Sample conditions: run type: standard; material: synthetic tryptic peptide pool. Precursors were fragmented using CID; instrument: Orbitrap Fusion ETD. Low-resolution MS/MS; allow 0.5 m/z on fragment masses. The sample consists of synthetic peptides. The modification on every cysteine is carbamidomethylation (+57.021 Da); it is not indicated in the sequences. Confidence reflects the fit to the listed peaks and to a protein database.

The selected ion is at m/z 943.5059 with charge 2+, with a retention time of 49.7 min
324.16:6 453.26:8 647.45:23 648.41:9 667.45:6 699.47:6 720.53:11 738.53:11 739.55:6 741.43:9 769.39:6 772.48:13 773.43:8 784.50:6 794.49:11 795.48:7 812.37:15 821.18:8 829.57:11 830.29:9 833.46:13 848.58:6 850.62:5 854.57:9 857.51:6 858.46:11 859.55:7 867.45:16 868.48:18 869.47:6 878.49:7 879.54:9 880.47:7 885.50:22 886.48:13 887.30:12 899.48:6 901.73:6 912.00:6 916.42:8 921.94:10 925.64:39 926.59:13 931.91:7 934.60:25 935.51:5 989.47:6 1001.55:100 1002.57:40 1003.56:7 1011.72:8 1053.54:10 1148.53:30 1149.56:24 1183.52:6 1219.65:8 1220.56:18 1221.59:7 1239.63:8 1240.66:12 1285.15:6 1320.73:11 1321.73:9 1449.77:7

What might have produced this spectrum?
LPILETAFPAGEPHPSPL (0.99)

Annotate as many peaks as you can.
m/z 324.16: b3
m/z 647.45: y6
m/z 648.41: y6 13C
m/z 667.45: b6
m/z 720.53: b7-H2O
m/z 738.53: b7
m/z 739.55: b7 13C
m/z 829.57: b16^2 or y16-H2O^2
m/z 833.46: y8
m/z 857.51: a8
m/z 867.45: b8-H2O
m/z 868.48: b8-NH3
m/z 869.47: b8-NH3 13C
m/z 885.50: b8
m/z 934.60: precursor-H2O^2
m/z 1001.55: y10
m/z 1002.57: y10 13C
m/z 1053.54: b10
m/z 1148.53: y11
m/z 1149.56: y11 13C
m/z 1219.65: y12
m/z 1239.63: b12
m/z 1320.73: y13
m/z 1321.73: y13 13C
m/z 1449.77: y14

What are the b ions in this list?
b3, b6, b7, b8, b10 and b12.